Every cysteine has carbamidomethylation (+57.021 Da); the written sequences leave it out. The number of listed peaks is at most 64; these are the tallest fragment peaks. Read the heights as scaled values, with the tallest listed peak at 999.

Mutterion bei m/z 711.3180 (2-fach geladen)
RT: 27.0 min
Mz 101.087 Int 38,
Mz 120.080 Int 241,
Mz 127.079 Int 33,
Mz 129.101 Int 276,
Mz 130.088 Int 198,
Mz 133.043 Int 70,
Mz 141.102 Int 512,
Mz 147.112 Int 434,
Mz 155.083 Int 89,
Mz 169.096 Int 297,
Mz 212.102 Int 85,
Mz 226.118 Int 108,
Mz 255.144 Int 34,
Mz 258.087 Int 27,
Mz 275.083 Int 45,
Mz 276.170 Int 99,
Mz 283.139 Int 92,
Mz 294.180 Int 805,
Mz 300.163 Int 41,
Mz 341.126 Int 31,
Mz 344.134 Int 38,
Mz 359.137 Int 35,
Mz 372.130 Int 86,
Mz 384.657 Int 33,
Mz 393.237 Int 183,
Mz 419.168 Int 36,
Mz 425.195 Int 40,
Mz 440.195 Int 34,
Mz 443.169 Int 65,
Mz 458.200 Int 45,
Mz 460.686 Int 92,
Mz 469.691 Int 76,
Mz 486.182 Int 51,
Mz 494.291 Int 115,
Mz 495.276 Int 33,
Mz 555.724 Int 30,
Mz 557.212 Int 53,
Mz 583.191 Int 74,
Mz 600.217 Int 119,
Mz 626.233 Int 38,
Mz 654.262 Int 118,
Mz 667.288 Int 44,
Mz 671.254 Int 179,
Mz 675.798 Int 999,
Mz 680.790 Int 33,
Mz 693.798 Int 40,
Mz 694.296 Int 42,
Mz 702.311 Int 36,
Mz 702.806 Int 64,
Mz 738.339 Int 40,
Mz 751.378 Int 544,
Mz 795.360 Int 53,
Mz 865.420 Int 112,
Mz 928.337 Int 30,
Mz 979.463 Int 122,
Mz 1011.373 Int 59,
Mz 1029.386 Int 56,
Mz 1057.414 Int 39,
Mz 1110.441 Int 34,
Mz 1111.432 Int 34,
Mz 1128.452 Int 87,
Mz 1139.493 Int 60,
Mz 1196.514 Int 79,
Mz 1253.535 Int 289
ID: APGGCNNPCTVFK (prob. 99%)
Modified residues: only the fixed ones | Chemical formula: C59H92N18O19S2 | Cleavages seen: 11 of 12 | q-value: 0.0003 | Observed mass: 1420.621 Da
Fragment matches:
- 675.798: y12^2
- 294.180: y2
- 751.378: y6
- 141.102: a2
- 147.112: y1
- 169.096: b2
- 1253.535: y11
- 129.101: y1-18
- 120.080: imm F
- 130.088: y1-17
- 671.254: b7
- 979.463: y8
- 600.217: PGGCNN internal
- 494.291: y4
- 865.420: y7
- 226.118: b3
- 276.170: y2-18
- 283.139: b4
- 1128.452: b11
- 372.130: NPC internal
- 212.102: NP internal
- 1196.514: y10
- 133.043: imm C(cam)
- 443.169: b5
- 702.806: p-17^2
- 1139.493: y9
- 1011.373: b10-18
- 1029.386: b10
- 557.212: b6
- 667.288: y12-17^2
- 702.311: p-18^2
- 359.137: PCT internal
- 255.144: a4
- 1111.432: b11-17
- 1110.441: b11-18
- 341.126: PCT-18 internal
- 928.337: b9
- 258.087: PC internal

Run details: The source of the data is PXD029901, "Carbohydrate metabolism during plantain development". The specimen is from Musa AAB Group. For digestion, trypsin was used. Measurements were performed with Q Exactive as the instrument.